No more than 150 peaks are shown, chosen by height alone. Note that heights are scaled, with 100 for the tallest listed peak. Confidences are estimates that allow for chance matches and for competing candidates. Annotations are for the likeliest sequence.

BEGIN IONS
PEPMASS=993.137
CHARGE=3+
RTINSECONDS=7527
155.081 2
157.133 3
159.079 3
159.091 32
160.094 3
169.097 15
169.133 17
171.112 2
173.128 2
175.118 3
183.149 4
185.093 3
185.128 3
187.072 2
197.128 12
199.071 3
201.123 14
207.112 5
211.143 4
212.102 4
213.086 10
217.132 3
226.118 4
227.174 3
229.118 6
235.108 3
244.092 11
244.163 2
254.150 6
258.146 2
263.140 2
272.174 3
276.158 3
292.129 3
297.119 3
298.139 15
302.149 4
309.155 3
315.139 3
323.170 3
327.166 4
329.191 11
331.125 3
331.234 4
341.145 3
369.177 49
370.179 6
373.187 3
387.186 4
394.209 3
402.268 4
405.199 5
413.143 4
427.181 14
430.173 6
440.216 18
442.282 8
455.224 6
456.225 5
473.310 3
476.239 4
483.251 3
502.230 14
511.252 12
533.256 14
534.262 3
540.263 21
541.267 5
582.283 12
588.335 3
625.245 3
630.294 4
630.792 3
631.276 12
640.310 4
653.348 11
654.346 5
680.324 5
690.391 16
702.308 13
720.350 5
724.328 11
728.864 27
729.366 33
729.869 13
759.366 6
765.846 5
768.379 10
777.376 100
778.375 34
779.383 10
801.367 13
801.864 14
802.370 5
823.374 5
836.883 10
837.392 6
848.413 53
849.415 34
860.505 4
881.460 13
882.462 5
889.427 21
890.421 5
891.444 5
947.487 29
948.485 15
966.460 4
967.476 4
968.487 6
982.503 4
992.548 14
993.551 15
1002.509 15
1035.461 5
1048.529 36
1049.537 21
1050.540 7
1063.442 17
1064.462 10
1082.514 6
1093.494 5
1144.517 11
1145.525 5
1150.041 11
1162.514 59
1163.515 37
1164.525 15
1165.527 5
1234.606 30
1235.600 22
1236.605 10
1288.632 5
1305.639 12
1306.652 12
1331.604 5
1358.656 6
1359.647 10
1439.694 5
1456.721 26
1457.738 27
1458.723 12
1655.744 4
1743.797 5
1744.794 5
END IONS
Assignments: 159.091 W immonium | 160.094 W immonium isotope | 169.097 int. AP | 169.133 int. VP-CO | 171.112 int. VA | 173.128 int. TV-CO | 187.072 int. DA | 197.128 int. VP | 201.123 int. TV | 207.112 a2 | 235.108 b2 | 244.092 int. GDA | 254.150 int. PVG | 258.146 y2-H2O | 276.158 y2 | 292.129 b3 | 302.149 int. PFG | 369.177 int. PVGD | 370.179 int. PVGD isotope | 373.187 int. APFG | 387.186 y3-H2O | 405.199 y3 | 440.216 int. PVGDA | 476.239 y4 | 502.230 int. PFGAE | 511.252 int. PVGDAA | 533.256 y5 | 534.262 y5 isotope | 630.294 b12(2+) | 630.792 b12(2+) isotope | 631.276 int. PFGAEE | 680.324 y6 | 759.366 y7-H2O | 765.846 b15(2+) | 777.376 y7 | 778.375 y7 isotope | 779.383 y7 2nd isotope | 801.367 b16(2+) | 801.864 b16(2+) isotope | 802.370 b16(2+) 2nd isotope | 836.883 b17(2+) | 837.392 b17(2+) isotope | 848.413 y8 | 849.415 y8 isotope | 947.487 y9 | 948.485 y9 isotope | 1048.529 y10 | 1049.537 y10 isotope | 1050.540 y10 2nd isotope | 1063.442 b10 | 1144.517 b11-H2O | 1145.525 b11-H2O isotope | 1162.514 b11 | 1163.515 b11 isotope | 1164.525 b11 2nd isotope | 1165.527 b11 3rd isotope | 1234.606 y11 | 1235.600 y11 isotope | 1236.605 y11 2nd isotope | 1288.632 y12-NH3 | 1305.639 y12 | 1306.652 y12 isotope | 1359.647 y13-NH3 | 1655.744 b17-NH3 | 1743.797 b18 | 1744.794 b18 isotope
Best candidate: SFGFN(+0.98)GHTDVVPVGDAAAWTVAPFGAEEK
Posterior probability: 0.90
Molecular formula: C136H193N33O43 | Monoisotopic mass: 2976.3930 Da | Explained intensity: 61% | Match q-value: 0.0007 | Protein: Succinyl-diaminopimelate desuccinylase (dapE, Q5LN80) | Species: Ruegeria pomeroyi | Measured neutral mass: 2976.389 Da | Order not shown by the fragments: S1-F2, F4-V10, V13-D15, E28-K29

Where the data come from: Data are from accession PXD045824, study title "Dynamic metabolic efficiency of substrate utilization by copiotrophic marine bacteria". Species in the dataset: Alteromonas macleodii and Ruegeria pomeroyi DSS-3. The sample: strain: DSS-3; material: cells; medium: acetate. The sample was digested using trypsin. MS instrument: Orbitrap Fusion.